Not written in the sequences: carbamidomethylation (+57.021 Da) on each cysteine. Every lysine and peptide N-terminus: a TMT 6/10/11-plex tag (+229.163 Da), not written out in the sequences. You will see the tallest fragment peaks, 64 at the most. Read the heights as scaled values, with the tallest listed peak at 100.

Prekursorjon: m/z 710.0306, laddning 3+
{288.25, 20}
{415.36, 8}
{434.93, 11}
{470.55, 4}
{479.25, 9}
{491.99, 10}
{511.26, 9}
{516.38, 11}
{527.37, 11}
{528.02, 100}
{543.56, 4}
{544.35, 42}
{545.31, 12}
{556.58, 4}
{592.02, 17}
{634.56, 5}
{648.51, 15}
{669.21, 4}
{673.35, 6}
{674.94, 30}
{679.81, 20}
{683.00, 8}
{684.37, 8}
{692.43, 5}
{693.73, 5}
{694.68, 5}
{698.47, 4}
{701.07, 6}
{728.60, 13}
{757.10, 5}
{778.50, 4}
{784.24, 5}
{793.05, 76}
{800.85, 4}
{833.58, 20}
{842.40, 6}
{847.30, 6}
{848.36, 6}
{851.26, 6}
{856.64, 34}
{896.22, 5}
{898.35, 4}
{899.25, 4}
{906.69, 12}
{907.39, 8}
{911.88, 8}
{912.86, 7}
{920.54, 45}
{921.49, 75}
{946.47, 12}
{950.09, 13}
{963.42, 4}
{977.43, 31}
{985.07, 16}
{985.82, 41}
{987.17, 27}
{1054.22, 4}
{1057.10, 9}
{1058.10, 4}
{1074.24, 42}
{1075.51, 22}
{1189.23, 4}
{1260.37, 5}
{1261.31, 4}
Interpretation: GQEPARADQLCQQELR (very high)
Modifications: only the fixed ones
Formula: C84[13C]4H147N28[15N]O30S
Bonds covered: 11 of 15
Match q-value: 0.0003
Protein match: Peripherin (PRPH, P41219)
Residues: 134-149
Species: Homo sapiens
Stretches of unproven order: G1-Q2, P4-R6, A7-D8
Marked peaks: [(288.25, "y2 +LR"), (545.31, "y4 +QE"), (673.35, "y5 +Q"), (833.58, "y6 +C"), (946.47, "y7 +L"), (793.05, "y13^2"), (415.36, "b2 +GQ"), (544.35, "b3 +E"), (434.93, "b6^2 +PAR"), (528.02, "b8^2 +AD"), (592.02, "b9^2 +Q"), (648.51, "b10^2 +L"), (728.60, "b11^2 +C"), (856.64, "b13^2 +QQ"), (977.43, "b15^2 +EL"), (911.88, "b14-H2O^2"), (516.38, "a3"), (684.37, "a5"), (527.37, "b3-NH3 or y4-H2O")]

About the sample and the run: The biological source of the sample is Homo sapiens. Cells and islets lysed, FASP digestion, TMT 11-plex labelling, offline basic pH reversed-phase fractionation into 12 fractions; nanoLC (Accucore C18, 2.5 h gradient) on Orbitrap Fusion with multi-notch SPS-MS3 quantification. Sample conditions: run type: fraction series; material: hiPSC-derived pancreatic endocrine cells and adult pancreatic islets (mixed in TMT pool); extract: basic pH reversed-phase peptide fraction. Digestion of the proteins employed trypsin. Instrument used: Orbitrap Fusion. Fragmentation used: CID. Fragments were measured at unit resolution, so match them within 0.5 m/z.